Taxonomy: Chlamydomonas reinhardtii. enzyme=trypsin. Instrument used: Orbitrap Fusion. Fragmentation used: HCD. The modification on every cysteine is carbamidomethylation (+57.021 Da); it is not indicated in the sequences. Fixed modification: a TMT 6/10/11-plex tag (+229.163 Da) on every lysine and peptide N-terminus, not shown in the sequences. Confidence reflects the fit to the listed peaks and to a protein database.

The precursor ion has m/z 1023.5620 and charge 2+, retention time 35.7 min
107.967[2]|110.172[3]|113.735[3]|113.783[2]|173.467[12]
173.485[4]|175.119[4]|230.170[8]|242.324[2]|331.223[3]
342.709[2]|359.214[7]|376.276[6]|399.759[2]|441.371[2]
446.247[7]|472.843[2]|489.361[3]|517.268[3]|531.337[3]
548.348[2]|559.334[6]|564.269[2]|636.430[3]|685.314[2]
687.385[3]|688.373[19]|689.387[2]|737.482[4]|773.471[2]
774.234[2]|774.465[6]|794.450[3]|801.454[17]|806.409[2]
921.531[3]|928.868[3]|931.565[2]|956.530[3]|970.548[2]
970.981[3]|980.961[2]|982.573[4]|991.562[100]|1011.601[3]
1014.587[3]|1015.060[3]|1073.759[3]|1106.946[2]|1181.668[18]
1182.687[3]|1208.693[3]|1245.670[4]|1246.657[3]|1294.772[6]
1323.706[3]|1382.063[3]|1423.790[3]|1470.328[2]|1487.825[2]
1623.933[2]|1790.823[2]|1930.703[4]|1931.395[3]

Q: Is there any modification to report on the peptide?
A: Yes, it is modified: oxidation on M8.

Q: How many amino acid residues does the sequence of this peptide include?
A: 15 residues.

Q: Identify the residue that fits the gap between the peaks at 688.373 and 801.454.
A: The gap is 113.081, which matches leucine or isoleucine (L/I), residue mass 113.084.

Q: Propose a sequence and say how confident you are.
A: ESIELPLM(ox)NPELFLR 99%

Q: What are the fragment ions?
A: y1+ (175.119) | y4+ (548.348) | y6+ (774.465) | y10+ (1245.670) | b1+ (359.214) | b2+ (446.247) | b3+ (559.334) | b4+ (688.373) | b5+ (801.454) | b7+ (1011.601) | y10-CH4SO+ (1181.668) | a1+ (331.223) | a3+ (531.337) | parent-CH4SO++ (991.562) | parent-NH3++ (1015.060) | intact tag (230.170)

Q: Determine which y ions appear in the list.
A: y1, y4, y6 and y10.

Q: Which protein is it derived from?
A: AAA+ ATPase domain-containing protein (CHLRE_17g710150v5, A8IR41), residues 150 to 164.

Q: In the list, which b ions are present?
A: b1, b2, b3, b4, b5 and b7.

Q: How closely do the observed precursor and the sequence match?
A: Computed m/z 1023.5608, giving +1.2 ppm error.